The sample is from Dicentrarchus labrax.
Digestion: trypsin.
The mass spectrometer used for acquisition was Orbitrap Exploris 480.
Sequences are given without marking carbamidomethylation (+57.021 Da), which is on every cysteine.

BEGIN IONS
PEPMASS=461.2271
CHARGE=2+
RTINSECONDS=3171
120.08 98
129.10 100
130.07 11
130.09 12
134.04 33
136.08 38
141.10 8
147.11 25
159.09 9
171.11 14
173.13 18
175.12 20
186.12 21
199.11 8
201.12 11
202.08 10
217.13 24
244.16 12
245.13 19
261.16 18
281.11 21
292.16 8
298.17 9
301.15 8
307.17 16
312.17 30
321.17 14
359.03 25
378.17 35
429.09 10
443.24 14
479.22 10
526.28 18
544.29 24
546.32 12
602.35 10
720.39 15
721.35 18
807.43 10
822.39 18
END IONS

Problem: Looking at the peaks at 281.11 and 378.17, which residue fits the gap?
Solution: Measured gap 97.06 versus residue mass 97.05: a match to proline (P).

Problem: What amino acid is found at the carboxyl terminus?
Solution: D (aspartate).

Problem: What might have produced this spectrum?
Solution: GKWATPFD
P(correct): 0.99

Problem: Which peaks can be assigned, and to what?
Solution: 120.08 is imm F, 134.04 is y1, 159.09 is imm W, 186.12 is b2, 281.11 is y2, 312.17 is b6-H2O 2+, 321.17 is b6 2+, 378.17 is y3, 443.24 is b4, 479.22 is y4, 526.28 is b5-H2O, 544.29 is b5

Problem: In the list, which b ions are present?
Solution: b2, b4, b5 and b6.

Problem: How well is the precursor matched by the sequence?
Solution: The error is +0.5 ppm relative to the theoretical m/z of 461.2269.